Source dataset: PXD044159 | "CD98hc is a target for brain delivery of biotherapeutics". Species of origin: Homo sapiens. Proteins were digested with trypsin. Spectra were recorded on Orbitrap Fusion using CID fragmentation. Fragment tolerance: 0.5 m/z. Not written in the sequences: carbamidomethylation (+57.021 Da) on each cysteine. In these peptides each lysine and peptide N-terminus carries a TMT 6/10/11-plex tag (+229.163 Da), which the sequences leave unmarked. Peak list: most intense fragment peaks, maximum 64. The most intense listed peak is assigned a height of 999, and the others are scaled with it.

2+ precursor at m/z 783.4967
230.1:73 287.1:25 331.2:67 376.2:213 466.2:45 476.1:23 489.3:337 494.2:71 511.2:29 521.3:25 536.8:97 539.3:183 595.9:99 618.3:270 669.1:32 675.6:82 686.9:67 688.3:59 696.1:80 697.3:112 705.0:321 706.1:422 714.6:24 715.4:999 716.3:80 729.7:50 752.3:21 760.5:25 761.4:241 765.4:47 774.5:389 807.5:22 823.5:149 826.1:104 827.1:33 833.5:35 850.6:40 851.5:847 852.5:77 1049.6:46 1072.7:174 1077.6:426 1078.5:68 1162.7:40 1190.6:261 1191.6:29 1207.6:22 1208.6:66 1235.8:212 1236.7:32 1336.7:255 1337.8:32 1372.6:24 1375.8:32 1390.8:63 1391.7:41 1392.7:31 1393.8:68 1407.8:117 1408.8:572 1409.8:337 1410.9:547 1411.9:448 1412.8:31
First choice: TYKPEIK, firm, 99%
Formula: C65[13C]12H127N12[15N]3O18 | Intensity explained: 54% | Bonds covered: 6 of 6 | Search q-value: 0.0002 | Organism: Homo sapiens
Peak assignments: 376.2 is y1, 489.3 is y2, 618.3 is y3, 715.4 is y4, 1072.7 is y5, 536.8 is y5++, 1235.8 is y6, 331.2 is b1, 494.2 is b2, 851.5 is b3, 1077.6 is b5, 539.3 is b5++, 1190.6 is b6, 595.9 is b6++, 697.3 is y4-H2O, 476.1 is b2-H2O, 833.5 is b3-H2O, 466.2 is a2, 823.5 is a3, 1049.6 is a5, 1162.7 is a6, 774.5 is precursor-H2O++, 716.3 is y4 iso1, 852.5 is b3 iso1, 1078.5 is b5 iso1, 1191.6 is b6 iso1, 1236.7 is y6 iso1